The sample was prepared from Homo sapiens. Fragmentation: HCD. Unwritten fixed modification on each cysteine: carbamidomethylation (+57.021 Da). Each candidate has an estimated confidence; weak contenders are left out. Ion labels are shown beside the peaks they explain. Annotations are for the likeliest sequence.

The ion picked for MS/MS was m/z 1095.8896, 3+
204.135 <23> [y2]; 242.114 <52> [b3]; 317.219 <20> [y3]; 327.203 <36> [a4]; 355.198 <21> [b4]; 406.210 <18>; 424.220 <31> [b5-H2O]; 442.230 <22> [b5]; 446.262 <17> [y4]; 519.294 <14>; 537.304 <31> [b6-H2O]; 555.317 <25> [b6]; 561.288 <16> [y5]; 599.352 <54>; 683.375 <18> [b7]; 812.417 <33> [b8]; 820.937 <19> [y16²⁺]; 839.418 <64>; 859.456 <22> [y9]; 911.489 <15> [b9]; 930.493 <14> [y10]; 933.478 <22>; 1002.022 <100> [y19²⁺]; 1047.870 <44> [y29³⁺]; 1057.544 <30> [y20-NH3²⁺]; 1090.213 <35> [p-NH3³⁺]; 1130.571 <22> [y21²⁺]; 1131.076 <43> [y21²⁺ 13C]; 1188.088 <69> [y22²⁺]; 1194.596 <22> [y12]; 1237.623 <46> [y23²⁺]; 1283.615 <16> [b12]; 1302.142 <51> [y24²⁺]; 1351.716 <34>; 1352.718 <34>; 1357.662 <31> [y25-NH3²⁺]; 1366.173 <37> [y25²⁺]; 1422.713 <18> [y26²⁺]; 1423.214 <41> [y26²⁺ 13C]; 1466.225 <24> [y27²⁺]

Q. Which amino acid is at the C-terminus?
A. K, that is, lysine.

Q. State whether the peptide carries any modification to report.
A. No, nothing to report.

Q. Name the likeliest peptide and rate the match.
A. {"SGPLSLQEVDEQPQHPLHVTYAGAAVDELGK": 0.99}